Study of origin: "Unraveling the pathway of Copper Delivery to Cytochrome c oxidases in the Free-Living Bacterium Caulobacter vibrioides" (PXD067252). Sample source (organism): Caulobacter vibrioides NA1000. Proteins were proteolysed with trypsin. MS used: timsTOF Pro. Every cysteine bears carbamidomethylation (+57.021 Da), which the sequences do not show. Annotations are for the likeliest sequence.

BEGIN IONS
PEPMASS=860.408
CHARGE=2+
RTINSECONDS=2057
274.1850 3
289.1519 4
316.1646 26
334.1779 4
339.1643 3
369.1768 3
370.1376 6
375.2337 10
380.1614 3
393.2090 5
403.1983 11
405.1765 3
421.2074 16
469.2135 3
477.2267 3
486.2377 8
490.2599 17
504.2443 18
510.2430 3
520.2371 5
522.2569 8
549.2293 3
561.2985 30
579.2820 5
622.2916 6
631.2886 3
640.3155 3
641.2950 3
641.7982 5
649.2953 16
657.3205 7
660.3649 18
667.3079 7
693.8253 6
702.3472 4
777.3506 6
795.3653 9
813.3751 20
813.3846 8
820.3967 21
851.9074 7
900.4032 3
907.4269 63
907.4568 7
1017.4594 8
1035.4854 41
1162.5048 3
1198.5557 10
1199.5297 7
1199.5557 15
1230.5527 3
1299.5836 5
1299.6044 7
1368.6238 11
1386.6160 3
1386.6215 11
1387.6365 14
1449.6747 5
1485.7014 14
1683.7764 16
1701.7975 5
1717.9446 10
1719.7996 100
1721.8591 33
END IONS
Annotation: y2 +VR (274.1850); y3 +T (375.2337); y4 +D (490.2599); y5 +A (561.2985); y6 +V (660.3649); y7 +C (820.3967); y8 +S (907.4269); y9 +Q (1035.4854); y10 +Y (1198.5557); y11 +T (1299.6044); y12 +S (1386.6215); y12++ (693.8253); y13 +V (1485.7014); b3 +FSV (334.1779); b4 +S (421.2074); b5 +T (522.2569); b7 +YQ (813.3751); b8 +S (900.4032); b11 +CVA (1230.5527); y9-H2O (1017.4594); y11-H2O++ (641.2950); y11-NH3++ (641.7982); y12-H2O (1368.6238); b3-H2O (316.1646); b4-H2O (403.1983); b5-H2O (504.2443); b6-H2O (667.3079); b7-H2O (795.3653); parent (1719.7996); y10 iso1 (1199.5557); y12 iso1 (1387.6365)
Best hit: FSVSTYQSCVADTVR - 99%
Theoretical neutral mass: 1718.7934 Da; Matched intensity: 72%; Bonds covered: 12 of 14; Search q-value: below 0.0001; Protein: UrcA family protein (CCNA_03896, A0A0H3IA78); Taxon: Caulobacter vibrioides; Precursor neutral mass: 1718.801 Da